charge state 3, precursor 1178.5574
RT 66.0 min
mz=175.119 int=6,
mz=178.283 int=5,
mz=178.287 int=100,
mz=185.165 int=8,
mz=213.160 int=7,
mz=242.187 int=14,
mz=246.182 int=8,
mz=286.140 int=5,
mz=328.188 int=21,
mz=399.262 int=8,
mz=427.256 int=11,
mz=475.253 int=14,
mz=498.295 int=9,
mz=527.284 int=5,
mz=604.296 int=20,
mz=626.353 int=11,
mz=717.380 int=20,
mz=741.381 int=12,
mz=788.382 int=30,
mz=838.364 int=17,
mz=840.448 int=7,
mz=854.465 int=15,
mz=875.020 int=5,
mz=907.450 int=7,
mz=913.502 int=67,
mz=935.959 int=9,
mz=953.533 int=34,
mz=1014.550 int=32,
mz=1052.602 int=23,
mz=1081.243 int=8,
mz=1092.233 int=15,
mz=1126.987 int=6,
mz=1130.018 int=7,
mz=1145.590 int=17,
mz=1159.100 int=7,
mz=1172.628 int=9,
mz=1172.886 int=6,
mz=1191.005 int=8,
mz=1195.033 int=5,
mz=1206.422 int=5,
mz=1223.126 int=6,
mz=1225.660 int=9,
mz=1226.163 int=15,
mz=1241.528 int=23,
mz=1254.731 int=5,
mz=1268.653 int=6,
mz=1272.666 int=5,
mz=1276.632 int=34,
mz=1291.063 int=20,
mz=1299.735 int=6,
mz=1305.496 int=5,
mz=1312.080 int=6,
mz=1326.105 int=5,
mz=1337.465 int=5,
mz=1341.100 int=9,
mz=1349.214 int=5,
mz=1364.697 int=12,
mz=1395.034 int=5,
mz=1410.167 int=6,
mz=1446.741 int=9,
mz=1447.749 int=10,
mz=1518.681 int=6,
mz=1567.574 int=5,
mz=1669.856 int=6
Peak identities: 913.502 is y9, 1276.632 is y12, 953.533 is b9, 1014.550 is y10, 1052.602 is b10, 1241.528 is y23++, 328.188 is b3, 717.380 is y7, 604.296 is y6, 1291.063 is y24++, 1145.590 is y11, 854.465 is b8, 475.253 is y5, 741.381 is b7, 427.256 is b4, 626.353 is b6, 1447.749 is y14 isotope, 498.295 is b5, 935.959 is y18++, 1446.741 is y14, 1191.005 is y22++, 185.165 is a2, 399.262 is a4, 246.182 is y2, 213.160 is b2, 907.450 is y17++, 1518.681 is y28++, 1172.886 is precursor-NH3+++, 1195.033 is b22++, 286.140 is internal-DVA
Hits:
  LVDVAQDLVVTEDDC[Trioxidation]GTHEGIMMTPVIEGGDVK, probable, 85%
Mods: trioxidation on C15 | Cleavages seen: 21 of 32 | Protein: DNA-directed RNA polymerase subunit beta' (rpoC, P0A8T8) | Position in protein: 800-832 | Observed mass: 3532.650 Da | Residues the ladder does not order: L1-V2, E12-C15, T17-E19, G20-I21, P25-V26, G29-D31, V32-K33

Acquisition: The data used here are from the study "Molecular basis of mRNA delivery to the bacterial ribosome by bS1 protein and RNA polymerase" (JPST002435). Sampled organism(s): Escherichia coli. Cleavage enzyme: trypsin. Mass spectrometer: Orbitrap Fusion Lumos. Fragmentation method: HCD.